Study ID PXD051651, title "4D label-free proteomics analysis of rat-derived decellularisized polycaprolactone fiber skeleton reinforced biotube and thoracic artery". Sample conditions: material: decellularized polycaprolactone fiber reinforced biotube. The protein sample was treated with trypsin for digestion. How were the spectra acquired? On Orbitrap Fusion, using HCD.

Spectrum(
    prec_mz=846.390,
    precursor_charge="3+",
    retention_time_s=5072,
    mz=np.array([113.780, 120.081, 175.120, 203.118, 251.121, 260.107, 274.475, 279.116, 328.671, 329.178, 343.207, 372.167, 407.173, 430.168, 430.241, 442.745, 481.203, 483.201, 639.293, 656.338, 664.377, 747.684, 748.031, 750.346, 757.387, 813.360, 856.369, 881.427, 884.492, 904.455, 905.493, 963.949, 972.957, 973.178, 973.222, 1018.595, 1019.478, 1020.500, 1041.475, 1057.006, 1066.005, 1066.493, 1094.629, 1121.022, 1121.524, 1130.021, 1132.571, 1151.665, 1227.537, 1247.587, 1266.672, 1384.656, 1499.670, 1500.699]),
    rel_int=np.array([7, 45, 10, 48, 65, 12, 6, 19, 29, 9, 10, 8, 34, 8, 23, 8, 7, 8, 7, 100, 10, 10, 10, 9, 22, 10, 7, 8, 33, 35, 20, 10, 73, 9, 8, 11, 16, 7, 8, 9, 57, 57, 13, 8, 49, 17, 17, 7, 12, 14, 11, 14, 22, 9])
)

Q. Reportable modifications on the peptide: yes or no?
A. No, none.

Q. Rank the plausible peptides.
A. FMQWGQFIDHDLDFTPESPAR
Chance of being right: 0.99
Other possibilities: none close

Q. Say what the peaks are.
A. 656.34 -> y6, 972.96 -> y17^2, 251.12 -> a2, 1066.01 -> y18^2, 1121.52 -> y19-17^2, 120.08 -> Imm-F, 904.46 -> y8, 407.17 -> b3, 328.67 -> y6^2, 430.24 -> y4, 757.39 -> y7, 1499.67 -> y13, 279.12 -> b2, 1130.02 -> y19^2, 1132.57 -> y10, 1019.48 -> y9, 1384.66 -> y12, 1247.59 -> y11, 260.11 -> int. MQ, 343.21 -> y3, 963.95 -> y17-18^2, 175.12 -> y1, 1500.70 -> b12-18, 750.35 -> y13^2, 1057.01 -> y18-18^2, 372.17 -> int. QWG, 1121.02 -> y19-18^2, 481.20 -> int. IDHD